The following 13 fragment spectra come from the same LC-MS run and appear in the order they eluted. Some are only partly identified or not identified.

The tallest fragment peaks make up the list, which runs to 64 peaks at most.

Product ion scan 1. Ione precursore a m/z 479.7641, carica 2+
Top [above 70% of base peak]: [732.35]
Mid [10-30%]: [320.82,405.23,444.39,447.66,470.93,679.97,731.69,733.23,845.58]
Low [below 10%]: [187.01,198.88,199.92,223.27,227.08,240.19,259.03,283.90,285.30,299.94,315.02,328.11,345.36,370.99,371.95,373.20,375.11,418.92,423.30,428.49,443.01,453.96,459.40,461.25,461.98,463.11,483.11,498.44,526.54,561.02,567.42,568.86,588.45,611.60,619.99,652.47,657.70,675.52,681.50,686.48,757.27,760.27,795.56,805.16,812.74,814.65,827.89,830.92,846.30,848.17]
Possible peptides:
#1 ILGNGEVEK (prob. 0.80)
Ion assignments: b2 (227.08), y3 (375.11), precursor-H2O++ (470.93), y7 (732.35), y7 iso1 (733.23), y8 (845.58)

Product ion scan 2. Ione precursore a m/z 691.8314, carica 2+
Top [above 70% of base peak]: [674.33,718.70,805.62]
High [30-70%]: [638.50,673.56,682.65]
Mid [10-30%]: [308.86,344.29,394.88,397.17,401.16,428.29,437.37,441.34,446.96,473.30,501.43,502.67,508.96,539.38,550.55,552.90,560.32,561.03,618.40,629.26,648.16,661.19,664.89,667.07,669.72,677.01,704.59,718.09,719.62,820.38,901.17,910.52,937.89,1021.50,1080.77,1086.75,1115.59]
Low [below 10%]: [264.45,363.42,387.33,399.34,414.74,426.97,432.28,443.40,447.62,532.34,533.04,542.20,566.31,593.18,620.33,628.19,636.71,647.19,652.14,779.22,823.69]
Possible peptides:
#1 YDGELSGTSGAGLR (prob. 0.90)
Mass error: +0.6 ppm
Backbone bonds with an ion: 5 of 13
Ion assignments: y4-NH3 (399.34), y5 (473.30), y6-H2O (542.20), y12++ (552.90), y6 or b5-H2O (560.32), b6-H2O (647.19), y7 (661.19), precursor-H2O++ (682.65), y8 (718.70), y8 iso1 (719.62), y9 (805.62), b9 (910.52)

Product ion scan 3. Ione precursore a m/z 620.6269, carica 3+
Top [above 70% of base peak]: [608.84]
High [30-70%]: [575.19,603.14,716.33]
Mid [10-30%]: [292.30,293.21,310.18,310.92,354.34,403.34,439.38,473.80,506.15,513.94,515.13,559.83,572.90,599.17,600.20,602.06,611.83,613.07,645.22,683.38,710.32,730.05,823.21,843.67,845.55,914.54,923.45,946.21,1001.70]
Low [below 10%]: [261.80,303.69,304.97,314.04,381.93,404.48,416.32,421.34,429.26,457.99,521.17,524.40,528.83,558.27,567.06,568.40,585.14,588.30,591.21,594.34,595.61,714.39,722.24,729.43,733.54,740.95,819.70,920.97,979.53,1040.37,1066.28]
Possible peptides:
#1 RFYDQGM[Oxidation]TEAEIVER (prob. 0.85)
Mass error: +3.7 ppm
Backbone bonds with an ion: 6 of 14
Ion assignments: y3 (403.34), y3 iso1 (404.48), a3 (439.38), b7++ (457.99), y8++ (473.80), b9++ (572.90), y5 (645.22), b5 (710.32), y6 (716.33), b12++ (729.43), b14++ or y14-H2O++ (843.67), y7 (845.55), b7 (914.54)

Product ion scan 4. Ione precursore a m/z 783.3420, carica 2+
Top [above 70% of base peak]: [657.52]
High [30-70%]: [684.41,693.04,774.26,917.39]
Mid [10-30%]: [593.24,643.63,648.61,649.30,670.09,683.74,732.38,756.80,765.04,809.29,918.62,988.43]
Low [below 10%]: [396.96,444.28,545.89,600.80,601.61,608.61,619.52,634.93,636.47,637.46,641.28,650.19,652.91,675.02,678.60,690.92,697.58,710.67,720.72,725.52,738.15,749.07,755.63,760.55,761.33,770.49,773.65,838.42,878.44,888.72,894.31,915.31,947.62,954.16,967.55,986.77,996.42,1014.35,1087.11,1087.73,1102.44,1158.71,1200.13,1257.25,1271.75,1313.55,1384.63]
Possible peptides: no confident match

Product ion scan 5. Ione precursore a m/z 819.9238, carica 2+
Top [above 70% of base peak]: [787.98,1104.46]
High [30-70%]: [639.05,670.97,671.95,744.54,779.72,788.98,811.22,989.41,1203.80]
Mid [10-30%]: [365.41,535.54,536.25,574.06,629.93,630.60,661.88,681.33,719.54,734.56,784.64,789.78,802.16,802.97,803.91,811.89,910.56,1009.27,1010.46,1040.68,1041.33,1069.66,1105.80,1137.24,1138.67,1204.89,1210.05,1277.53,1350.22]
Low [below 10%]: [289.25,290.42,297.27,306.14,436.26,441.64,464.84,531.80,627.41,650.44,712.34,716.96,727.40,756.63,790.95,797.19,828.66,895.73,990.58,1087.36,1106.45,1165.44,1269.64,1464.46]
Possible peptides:
#1 ANIHVDM[Oxidation]IVQNVNR (prob. 0.99)
Mass error: +1.4 ppm
Backbone bonds with an ion: 9 of 13
Ion assignments: y2 (289.25), b4 (436.26), b5 (535.54), b6 (650.44), y11++ (670.97), y6-NH3 (712.34), y12++ (727.40), y13++ (784.64), b7 (797.19), precursor-H2O++ (811.22), b8 (910.56), y8 (989.41), y8 iso1 (990.58), y9-NH3 (1087.36), y9 (1104.46), y10 (1203.80), y10 iso1 (1204.89)

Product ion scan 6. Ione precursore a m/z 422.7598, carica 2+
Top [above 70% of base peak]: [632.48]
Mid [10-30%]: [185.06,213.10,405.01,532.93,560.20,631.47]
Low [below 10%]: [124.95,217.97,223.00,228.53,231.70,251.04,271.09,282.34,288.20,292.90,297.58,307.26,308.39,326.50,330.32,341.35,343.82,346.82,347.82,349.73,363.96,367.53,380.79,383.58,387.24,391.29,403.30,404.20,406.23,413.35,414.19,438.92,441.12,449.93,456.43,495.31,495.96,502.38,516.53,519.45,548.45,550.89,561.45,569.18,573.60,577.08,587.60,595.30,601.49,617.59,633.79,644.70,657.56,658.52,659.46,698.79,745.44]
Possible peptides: unidentified

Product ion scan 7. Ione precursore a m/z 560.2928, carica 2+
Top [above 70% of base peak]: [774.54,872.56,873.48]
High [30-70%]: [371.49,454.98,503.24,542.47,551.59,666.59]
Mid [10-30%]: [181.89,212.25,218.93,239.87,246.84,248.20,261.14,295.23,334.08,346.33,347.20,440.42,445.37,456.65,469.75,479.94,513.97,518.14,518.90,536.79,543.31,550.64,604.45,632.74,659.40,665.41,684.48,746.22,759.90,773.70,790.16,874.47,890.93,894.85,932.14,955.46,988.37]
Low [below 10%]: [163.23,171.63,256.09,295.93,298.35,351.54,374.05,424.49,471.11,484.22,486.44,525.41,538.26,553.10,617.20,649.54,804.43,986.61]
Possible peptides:
#1 VFVDGVRVDN (prob. 0.85)
Mass error: -0.9 ppm
Backbone bonds with an ion: 7 of 9
Ion assignments: y2 (248.20), b3 (346.33), y3 (347.20), y4-NH3 (486.44), y4 (503.24), b5 (518.14), precursor-H2O++ (551.59), b6 (617.20), y6 (659.40), y7 (774.54), b8 (872.56), y8 (873.48), y8 iso1 (874.47)

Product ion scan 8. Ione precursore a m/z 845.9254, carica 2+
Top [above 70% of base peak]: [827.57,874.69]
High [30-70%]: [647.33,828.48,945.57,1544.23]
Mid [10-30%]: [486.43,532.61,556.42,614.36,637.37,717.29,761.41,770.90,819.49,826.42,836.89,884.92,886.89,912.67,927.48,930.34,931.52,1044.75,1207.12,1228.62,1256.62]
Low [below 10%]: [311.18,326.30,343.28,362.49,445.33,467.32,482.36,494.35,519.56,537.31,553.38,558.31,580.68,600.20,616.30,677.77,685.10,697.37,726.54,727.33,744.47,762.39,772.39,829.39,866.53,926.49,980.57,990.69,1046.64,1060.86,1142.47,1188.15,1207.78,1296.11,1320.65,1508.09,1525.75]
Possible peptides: no reliable match

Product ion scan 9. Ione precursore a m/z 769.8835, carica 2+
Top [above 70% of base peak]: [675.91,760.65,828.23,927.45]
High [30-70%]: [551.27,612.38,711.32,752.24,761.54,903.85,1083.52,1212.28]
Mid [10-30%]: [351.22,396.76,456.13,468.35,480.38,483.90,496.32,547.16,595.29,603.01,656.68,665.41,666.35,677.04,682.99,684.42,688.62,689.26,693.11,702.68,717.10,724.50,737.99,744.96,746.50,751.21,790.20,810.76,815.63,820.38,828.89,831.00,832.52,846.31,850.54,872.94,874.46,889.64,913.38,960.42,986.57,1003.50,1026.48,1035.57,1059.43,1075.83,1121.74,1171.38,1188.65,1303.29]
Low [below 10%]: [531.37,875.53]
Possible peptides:
#1 AGVVEGVVYNAEGM[Oxidation]K (prob. 0.99)
Mass error: +5.1 ppm
Backbone bonds with an ion: 8 of 14
Ion assignments: y3 (351.22), b5 (456.13), y5 (551.27), b7 (612.38), y6 (665.41), b8 (711.32), precursor-H2O++ (760.65), y7 (828.23), b9 (874.46), b9 iso1 (875.53), y8 (927.45), y9 (1026.48), b11 (1059.43), y10 (1083.52), b12 (1188.65)

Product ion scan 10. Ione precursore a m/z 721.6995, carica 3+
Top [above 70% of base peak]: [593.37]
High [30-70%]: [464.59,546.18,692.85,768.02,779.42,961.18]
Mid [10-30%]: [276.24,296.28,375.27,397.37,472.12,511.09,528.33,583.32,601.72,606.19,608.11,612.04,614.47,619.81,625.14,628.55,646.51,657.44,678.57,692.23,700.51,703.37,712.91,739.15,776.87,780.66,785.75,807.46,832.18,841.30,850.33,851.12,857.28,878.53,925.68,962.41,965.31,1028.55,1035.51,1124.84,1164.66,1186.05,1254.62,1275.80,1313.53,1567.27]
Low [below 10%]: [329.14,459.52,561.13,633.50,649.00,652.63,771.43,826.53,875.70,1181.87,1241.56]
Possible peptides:
#1 EIATLKM[Oxidation]PDLNAASVEAAM[Oxidation]R (prob. 0.99)
Mass error: +2.6 ppm
Backbone bonds with an ion: 9 of 19
Ion assignments: b3-H2O (296.28), y3-H2O (375.27), y4 (464.59), b5 (528.33), y15+++ (546.18), y5 (593.37), b12++ (657.44), y6 (692.23), b13++ (692.85), y7 (779.42), y8 (850.33), y17++ (925.68), y18++ (961.18), y10 (1035.51)

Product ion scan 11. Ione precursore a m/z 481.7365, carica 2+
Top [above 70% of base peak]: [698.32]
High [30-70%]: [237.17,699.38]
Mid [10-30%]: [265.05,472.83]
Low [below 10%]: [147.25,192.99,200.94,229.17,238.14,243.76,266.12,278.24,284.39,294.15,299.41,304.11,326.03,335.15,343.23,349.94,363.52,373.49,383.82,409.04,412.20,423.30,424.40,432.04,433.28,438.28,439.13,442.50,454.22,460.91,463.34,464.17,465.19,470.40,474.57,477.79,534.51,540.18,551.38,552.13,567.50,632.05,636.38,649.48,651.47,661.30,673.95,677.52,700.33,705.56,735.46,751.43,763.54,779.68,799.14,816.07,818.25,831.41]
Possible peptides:
#1 TYFQEFK (prob. 0.75)
Ion assignments: a2 (237.17), b2 (265.05), y5++ (349.94), y3 (423.30), y3 iso1 (424.40), precursor-H2O++ (472.83), y4 (551.38), y5 (698.32), y5 iso1 (699.38)

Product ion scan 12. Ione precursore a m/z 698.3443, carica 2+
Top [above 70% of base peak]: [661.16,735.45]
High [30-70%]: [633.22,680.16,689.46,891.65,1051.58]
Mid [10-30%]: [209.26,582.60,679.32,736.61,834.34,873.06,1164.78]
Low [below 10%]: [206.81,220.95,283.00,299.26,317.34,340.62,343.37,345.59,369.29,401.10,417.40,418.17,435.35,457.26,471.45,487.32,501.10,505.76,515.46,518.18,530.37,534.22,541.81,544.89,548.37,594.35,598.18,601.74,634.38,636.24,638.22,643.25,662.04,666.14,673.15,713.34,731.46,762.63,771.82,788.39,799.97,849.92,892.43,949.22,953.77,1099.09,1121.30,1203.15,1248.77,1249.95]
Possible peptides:
#1 C[Carbamidomethyl]AIC[Carbamidomethyl]GVPGSSFIK (prob. 0.95)
Mass error: +3.9 ppm
Backbone bonds with an ion: 6 of 12
Ion assignments: a3 (317.34), b4-H2O (487.32), a5 (534.22), b6-H2O (643.25), b6 (661.16), b6 iso1 (662.04), precursor-H2O++ (689.46), y7 (735.45), y7 iso1 (736.61), y8 (834.34), y9 (891.65), y10 (1051.58), y11 (1164.78), b12 (1249.95)

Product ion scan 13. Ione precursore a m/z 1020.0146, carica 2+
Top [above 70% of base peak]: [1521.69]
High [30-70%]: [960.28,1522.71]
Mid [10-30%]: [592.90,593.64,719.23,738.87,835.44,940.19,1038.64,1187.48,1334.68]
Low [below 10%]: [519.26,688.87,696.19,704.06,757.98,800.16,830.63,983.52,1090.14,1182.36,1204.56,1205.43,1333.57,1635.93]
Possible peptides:
#1 YLQIPQNEAFELPYGEK (prob. 0.85)
Mass error: +4.8 ppm
Backbone bonds with an ion: 4 of 16
Ion assignments: y12-H2O++ (704.06), y7 (835.44), y10 (1182.36), b10-NH3 (1187.48), b10 (1204.56), b10 iso1 (1205.43), b11 (1333.57), y13 (1521.69), y13 iso1 (1522.71)

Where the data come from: Species listed for the study: Acetobacterium wieringae and Anaerotignum neopropionicum DSM 3847. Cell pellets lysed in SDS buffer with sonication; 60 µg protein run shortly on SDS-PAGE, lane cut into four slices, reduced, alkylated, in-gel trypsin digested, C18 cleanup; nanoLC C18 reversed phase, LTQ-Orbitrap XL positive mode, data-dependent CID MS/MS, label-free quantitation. Sample details: strain: Acetobacterium wieringae strain JM + Anaerotignum neopropionicum DSM 3847; material: cell pellet; treatment: carbon monoxide with 20 mM acetate; medium: basal medium with 1 mM formate, 0.1 g/L yeast extract, 20 mM acetate, CO/N2/CO2 (50:30:20) headspace; time: day 15; extract: SDS lysate, in-gel trypsin digest; fraction: gel slice 4. Digested with trypsin. The fragmentation method was CID. Fragment tolerance: 0.5 m/z.